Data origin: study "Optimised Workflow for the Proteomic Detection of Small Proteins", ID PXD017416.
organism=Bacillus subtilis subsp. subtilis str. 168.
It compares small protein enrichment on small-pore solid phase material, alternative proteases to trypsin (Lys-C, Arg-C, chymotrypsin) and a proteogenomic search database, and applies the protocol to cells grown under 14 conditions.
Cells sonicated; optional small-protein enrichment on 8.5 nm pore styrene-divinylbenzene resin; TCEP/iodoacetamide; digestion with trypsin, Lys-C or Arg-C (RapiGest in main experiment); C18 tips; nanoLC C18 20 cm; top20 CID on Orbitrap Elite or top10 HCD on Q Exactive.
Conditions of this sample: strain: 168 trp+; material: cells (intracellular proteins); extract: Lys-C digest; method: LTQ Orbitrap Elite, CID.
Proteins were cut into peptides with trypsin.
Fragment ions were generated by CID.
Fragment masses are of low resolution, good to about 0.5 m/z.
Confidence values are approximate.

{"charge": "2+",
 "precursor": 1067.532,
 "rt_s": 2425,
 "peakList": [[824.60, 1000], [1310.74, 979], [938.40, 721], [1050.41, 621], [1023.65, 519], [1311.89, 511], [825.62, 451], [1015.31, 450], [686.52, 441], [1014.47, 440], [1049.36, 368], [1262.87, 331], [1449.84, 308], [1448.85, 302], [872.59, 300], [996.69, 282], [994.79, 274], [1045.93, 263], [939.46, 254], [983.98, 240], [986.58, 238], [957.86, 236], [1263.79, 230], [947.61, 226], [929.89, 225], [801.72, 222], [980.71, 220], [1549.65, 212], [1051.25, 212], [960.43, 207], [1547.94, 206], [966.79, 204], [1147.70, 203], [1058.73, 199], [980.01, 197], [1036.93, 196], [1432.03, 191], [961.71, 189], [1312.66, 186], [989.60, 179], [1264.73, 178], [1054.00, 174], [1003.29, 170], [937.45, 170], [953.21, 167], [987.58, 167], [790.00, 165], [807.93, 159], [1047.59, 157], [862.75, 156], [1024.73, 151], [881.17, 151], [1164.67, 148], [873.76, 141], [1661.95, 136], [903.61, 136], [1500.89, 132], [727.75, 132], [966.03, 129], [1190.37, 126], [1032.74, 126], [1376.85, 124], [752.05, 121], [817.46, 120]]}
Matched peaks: [(686.52, "y6"), (801.72, "y7"), (824.60, "b6"), (825.62, "b6 13C"), (872.59, "y8"), (873.76, "y8 13C"), (938.40, "b16(2+)"), (961.71, "b7"), (1058.73, "precursor-H2O(2+)"), (1147.70, "b9"), (1262.87, "b10"), (1263.79, "b10 13C"), (1310.74, "y12"), (1311.89, "y12 13C"), (1448.85, "b12"), (1449.84, "b12 13C"), (1547.94, "b13"), (1661.95, "b14")]
Proposed peptide: LERYFDHSVDADVNVNLK, very high, 99%
Calculated mass: 2133.0491 Da; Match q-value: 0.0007; Source protein: Ribosome hibernation promotion factor (yvyD, P28368); Organism: Bacillus subtilis; Observed mass: 2133.049 Da